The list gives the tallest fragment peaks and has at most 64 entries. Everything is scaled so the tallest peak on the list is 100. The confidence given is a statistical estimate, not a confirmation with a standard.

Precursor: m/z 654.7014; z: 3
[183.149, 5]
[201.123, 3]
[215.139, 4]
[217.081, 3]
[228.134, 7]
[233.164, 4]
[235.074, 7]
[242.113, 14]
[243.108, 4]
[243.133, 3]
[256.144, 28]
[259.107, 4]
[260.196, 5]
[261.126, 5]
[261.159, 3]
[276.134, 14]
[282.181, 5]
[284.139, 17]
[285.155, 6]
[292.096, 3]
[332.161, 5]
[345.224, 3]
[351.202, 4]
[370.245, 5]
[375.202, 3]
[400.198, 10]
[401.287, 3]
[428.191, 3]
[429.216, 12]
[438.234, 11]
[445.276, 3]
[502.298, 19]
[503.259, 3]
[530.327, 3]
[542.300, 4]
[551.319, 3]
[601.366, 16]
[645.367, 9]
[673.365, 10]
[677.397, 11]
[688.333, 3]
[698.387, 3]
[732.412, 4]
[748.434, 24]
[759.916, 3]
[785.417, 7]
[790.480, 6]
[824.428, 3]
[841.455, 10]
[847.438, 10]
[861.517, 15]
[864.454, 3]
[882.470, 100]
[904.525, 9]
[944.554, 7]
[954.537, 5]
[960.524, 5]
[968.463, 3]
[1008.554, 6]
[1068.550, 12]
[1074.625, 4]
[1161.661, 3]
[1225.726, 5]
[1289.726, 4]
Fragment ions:
ion	m/z
y2 +LK	260.20
y4 +GQ	445.28
y5 +G	502.30
y6 +V	601.37
y7 +F	748.43
y8 +L	861.52
y9 +M[Oxidation]	1008.55
y12 +PAL	1289.73
y12(2+)	645.37
b2 +FQ	276.13
b3 +V	375.20
b4 +Q	503.26
b6 +GI	673.37
b8 +PA	841.46
b9 +L	954.54
y3-18	370.25
y9-64	944.55
y12-64	1225.73
b2-17	259.11
b8-17	824.43
int GGQ	243.11
int IPA	282.18
int VQG	285.16
int ALM[Oxidation]	332.16
int PALM[Oxidation]	429.22
int PALM[Oxidation]L	542.30
Sequences that fit:
1. FQVQGIPALM[Oxidation]LFVGGQLK 99%
Elemental formula: C92H148N22O23S
Monoisotopic mass: 1961.0808 Da
Mass error: +0.8 ppm
Protein: Thioredoxin 1 (trx1, Q8KEA4)
Organism: Chlorobaculum tepidum

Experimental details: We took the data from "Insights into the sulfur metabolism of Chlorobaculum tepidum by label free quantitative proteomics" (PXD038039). Sample: Chlorobaculum tepidum TLS. Experimental condition: material: whole cell lysate; time: 20 hours post incubation. The sample was digested using trypsin. MS/MS fragmentation: HCD.